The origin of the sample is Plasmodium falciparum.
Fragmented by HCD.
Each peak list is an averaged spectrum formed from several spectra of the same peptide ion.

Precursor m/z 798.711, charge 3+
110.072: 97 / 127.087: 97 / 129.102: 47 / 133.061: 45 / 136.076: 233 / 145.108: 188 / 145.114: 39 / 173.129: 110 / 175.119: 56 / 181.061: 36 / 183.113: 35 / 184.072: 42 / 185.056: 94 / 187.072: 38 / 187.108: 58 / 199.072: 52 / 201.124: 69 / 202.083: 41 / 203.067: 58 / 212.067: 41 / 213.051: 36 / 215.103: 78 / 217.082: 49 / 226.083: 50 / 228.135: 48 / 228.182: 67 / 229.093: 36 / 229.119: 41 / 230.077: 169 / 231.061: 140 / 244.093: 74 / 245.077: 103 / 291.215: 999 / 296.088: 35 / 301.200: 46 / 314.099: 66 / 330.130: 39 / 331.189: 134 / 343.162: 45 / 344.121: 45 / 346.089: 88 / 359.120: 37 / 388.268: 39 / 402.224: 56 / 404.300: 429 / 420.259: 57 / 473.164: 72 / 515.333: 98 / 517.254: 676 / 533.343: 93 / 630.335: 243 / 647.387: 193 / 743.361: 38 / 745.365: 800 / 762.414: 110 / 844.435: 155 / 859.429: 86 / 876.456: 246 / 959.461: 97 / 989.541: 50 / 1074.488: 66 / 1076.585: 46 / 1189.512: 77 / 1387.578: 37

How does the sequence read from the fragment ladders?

For the precursor at m/z 798.711 in charge state 3+, the neutral mass is 2393.111 Da.

We read the y series from the C-terminus, starting from water plus a proton (19.018):
y1 291.215: +272.197 = K(+144.10)
y2 404.300: +113.085 = L/I
y3 533.343: +129.043 = E
y4 647.387: +114.044 = N
y5 762.414: +115.027 = D
y6 876.456: +114.042 = N
y7 989.541: +113.085 = L/I
Subtracting the last y ion from MH+: 1404.58 = a gap, left open

b ladder (N-terminus first), start = proton (1.007):
b1 331.189: +330.182 = W with the terminal +144.10
b2 402.224: +71.035 = A
b3 517.254: +115.030 = D
b4 630.335: +113.081 = L/I
b5 745.365: +115.030 = D
b6 844.435: +99.070 = V
b7 959.461: +115.026 = D
b8 1074.488: +115.027 = D
b9 1189.512: +115.024 = D

From b 1189.512, y 989.541 and the neutral mass: 216.07 = a gap (could be D + T, or E + S, in either order)

That gives (itraq4)-WADLDVDDD{216.07}LNDNELK(itraq4); these steps do not settle the rest. Each L may be isoleucine.

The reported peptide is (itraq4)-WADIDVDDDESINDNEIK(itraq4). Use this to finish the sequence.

ES weighs 216.075, for the gap of 216.07.
Its calculated mass is 2393.111 Da, and the precursor gives 2393.111.

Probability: 0.99
What each peak is: 145.108 cleaved tag | 173.129 int(SI-CO) | 183.113 int(SI-H2O) | 187.072 int(AD) | 187.108 int(DV-CO) | 199.072 int(ES-H2O) | 201.124 int(SI) | 202.083 int(ND-CO) | 203.067 int(DD-CO) | 215.103 int(DV) | 217.082 int(ES) | 226.083 int(NE-H2O) | 228.135 int(IN) | 229.119 int(DI) | 230.077 int(ND) | 231.061 int(DD) | 244.093 int(NE) | 245.077 int(DE) | 291.215 y1 | 330.130 int(DVD) | 331.189 b1 | 343.162 int(IND) | 344.121 int(NDN) | 346.089 int(DDD) | 359.120 int(DNE) | 402.224 b2 | 404.300 y2 | 473.164 int(NDNE) | 515.333 y3-H2O | 517.254 b3 | 533.343 y3 | 630.335 b4 | 647.387 y4 | 745.365 b5 | 762.414 y5 | 844.435 b6 | 859.429 y6-NH3 | 876.456 y6 | 959.461 b7 | 989.541 y7 | 1074.488 b8 | 1189.512 b9 | 1387.578 b11-H2O